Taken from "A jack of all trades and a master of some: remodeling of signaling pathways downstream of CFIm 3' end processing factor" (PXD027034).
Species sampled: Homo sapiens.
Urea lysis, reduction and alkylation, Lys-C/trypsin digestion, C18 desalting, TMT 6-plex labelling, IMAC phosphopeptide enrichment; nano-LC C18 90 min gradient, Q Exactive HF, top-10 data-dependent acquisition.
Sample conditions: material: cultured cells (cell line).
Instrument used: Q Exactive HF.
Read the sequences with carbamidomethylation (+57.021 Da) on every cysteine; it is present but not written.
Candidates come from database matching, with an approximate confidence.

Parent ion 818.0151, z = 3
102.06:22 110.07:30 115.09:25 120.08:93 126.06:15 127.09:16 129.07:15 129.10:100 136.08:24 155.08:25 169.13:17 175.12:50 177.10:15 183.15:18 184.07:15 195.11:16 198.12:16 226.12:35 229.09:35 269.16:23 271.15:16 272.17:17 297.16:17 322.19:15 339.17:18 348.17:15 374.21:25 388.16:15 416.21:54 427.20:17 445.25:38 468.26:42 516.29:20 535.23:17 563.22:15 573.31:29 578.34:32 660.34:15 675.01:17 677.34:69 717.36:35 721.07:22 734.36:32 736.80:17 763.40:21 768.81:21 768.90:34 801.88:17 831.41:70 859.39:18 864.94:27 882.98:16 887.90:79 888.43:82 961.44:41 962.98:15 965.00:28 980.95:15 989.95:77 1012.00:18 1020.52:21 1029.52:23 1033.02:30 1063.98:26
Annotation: 175.12 = y1 | 322.19 = y2 | 677.34 = y6 | 339.17 = y6++ | 734.36 = y7 | 831.41 = y8 | 416.21 = y8++ | 888.43 = y9 | 229.09 = b3 | 801.88 = y17-H3PO4++ | 859.39 = y18-H3PO4++ | 961.44 = y20-H3PO4++ | 989.95 = y21-H3PO4++ | 563.22 = b6-NH3 | 127.09 = int GP-CO | 155.08 = int GP | 271.15 = int RGG | 120.08 = imm. F
First choice: GGNFGFGDS[Phospho]RGGGGNFGPGPGSNFR (near certain, 99%)
Modified residues: phosphorylation on S9
Molecular formula: C102H143N34O36P
Calculated monoisotopic mass: 2451.0142 Da
Protein match: Heterogeneous nuclear ribonucleoproteins A2/B1 (HNRNPA2B1, P22626)
Position in protein: 204-228
Protein's organism: Homo sapiens